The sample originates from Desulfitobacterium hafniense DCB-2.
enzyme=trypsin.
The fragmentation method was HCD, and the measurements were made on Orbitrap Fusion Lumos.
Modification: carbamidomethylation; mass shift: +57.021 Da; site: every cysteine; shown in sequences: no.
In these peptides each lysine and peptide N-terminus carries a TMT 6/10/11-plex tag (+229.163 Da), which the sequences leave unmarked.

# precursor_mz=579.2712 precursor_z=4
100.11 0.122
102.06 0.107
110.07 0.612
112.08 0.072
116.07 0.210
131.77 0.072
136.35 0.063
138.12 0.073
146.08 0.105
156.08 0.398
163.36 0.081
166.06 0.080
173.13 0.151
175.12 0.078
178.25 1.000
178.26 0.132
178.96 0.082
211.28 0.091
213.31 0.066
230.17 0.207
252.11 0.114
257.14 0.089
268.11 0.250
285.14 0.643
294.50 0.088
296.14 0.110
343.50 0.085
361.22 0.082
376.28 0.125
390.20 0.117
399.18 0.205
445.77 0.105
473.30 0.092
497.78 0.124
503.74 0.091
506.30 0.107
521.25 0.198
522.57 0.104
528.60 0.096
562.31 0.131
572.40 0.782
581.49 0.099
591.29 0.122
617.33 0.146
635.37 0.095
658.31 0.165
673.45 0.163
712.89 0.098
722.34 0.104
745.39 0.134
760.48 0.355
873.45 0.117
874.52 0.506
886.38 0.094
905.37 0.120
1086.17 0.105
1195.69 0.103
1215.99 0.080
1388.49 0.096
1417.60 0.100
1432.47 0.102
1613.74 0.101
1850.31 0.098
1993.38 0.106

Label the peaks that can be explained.
y1 175.12 | y3 361.22 | y4 521.25 | y5 658.31 | y7 905.37 | b1 390.20 | b3 617.33 | b4 745.39 | b5 873.45 | b8 2+ 591.29 | immonium E 102.06 | immonium H 110.07 | tag ion 230.17

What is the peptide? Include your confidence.
CLNQQHNGVECSHCVSR
Confidence: 0.99
Other contenders: none close